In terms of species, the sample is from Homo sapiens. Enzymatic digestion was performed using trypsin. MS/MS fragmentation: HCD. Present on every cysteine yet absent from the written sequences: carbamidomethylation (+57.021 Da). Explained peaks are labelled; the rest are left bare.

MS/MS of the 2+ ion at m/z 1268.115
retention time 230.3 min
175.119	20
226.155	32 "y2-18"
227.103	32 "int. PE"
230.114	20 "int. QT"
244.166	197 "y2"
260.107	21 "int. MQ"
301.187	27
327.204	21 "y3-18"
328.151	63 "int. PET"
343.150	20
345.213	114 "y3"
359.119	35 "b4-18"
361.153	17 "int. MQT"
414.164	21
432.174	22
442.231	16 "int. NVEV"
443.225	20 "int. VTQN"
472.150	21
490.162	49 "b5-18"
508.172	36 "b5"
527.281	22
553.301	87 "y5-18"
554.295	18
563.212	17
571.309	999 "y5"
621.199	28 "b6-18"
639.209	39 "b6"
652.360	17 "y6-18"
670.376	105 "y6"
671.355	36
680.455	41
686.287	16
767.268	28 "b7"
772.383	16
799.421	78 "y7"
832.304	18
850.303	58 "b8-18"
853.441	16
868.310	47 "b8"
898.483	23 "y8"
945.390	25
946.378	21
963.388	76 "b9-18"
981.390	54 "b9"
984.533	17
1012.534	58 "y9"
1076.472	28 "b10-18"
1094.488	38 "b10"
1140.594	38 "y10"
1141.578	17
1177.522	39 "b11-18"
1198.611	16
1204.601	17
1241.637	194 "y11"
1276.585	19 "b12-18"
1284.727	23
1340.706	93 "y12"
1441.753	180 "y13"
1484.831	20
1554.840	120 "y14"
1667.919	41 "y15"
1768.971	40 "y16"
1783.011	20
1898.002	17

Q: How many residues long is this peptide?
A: A total of 23 residues.

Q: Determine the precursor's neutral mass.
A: Applying (m/z − 1.00728) × 2 yields 2534.215 Da.

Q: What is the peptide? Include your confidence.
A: DSSSMMQTLLTVTQNVEVPETPK (fairly confident, 90%)

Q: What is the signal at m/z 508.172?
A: The peak at m/z 508.172 is the ion b5, which here means the first 5 residues (DSSSM), charge 1+.

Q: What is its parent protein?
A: Melanoma-associated antigen D2 (MAGED2, Q9UNF1), residues 22 to 44.